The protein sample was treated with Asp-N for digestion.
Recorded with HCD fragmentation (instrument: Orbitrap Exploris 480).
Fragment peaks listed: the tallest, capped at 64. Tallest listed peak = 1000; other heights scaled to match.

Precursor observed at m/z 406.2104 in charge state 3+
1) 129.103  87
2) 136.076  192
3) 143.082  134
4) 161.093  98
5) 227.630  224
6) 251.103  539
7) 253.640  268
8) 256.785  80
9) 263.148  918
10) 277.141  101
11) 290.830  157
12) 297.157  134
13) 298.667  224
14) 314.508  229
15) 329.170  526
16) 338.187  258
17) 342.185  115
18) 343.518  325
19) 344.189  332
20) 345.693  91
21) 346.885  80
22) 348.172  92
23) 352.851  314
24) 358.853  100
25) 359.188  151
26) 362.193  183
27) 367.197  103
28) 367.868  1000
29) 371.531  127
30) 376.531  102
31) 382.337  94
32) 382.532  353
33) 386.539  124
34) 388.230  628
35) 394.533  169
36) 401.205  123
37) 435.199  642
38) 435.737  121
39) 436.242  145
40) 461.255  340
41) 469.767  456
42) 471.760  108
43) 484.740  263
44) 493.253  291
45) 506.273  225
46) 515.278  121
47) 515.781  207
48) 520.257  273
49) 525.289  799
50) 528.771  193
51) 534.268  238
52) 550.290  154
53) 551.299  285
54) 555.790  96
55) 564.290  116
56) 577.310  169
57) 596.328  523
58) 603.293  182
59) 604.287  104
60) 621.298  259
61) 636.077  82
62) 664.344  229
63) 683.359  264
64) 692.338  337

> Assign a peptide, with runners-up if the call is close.
DYRVSAHRAAA (confident)

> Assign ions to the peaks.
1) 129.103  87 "unknown"
2) 136.076  192 "immonium Y"
3) 143.082  134 "y2-H2O"
4) 161.093  98 "y2"
5) 227.630  224 "unknown"
6) 251.103  539 "a2"
7) 253.640  268 "unknown"
8) 256.785  80 "unknown"
9) 263.148  918 "y5²⁺"
10) 277.141  101 "unknown"
11) 290.830  157 "unknown"
12) 297.157  134 "unknown"
13) 298.667  224 "y6²⁺"
14) 314.508  229 "unknown"
15) 329.170  526 "unknown"
16) 338.187  258 "unknown"
17) 342.185  115 "y7²⁺"
18) 343.518  325 "unknown"
19) 344.189  332 "unknown"
20) 345.693  91 "unknown"
21) 346.885  80 "unknown"
22) 348.172  92 "unknown"
23) 352.851  314 "unknown"
24) 358.853  100 "unknown"
25) 359.188  151 "unknown"
26) 362.193  183 "unknown"
27) 367.197  103 "unknown"
28) 367.868  1000 "y10³⁺"
29) 371.531  127 "unknown"
30) 376.531  102 "unknown"
31) 382.337  94 "unknown"
32) 382.532  353 "unknown"
33) 386.539  124 "unknown"
34) 388.230  628 "y4"
35) 394.533  169 "unknown"
36) 401.205  123 "unknown"
37) 435.199  642 "b3"
38) 435.737  121 "unknown"
39) 436.242  145 "AHRA internal"
40) 461.255  340 "y9-NH3²⁺"
41) 469.767  456 "y9²⁺"
42) 471.760  108 "unknown"
43) 484.740  263 "b8-NH3²⁺"
44) 493.253  291 "b8²⁺"
45) 506.273  225 "a4"
46) 515.278  121 "unknown"
47) 515.781  207 "unknown"
48) 520.257  273 "b9-NH3²⁺"
49) 525.289  799 "y5"
50) 528.771  193 "b9²⁺"
51) 534.268  238 "b4"
52) 550.290  154 "unknown"
53) 551.299  285 "y10²⁺"
54) 555.790  96 "unknown"
55) 564.290  116 "b10²⁺"
56) 577.310  169 "unknown"
57) 596.328  523 "y6"
58) 603.293  182 "b5-H2O"
59) 604.287  104 "unknown"
60) 621.298  259 "b5"
61) 636.077  82 "unknown"
62) 664.344  229 "a6"
63) 683.359  264 "y7"
64) 692.338  337 "b6"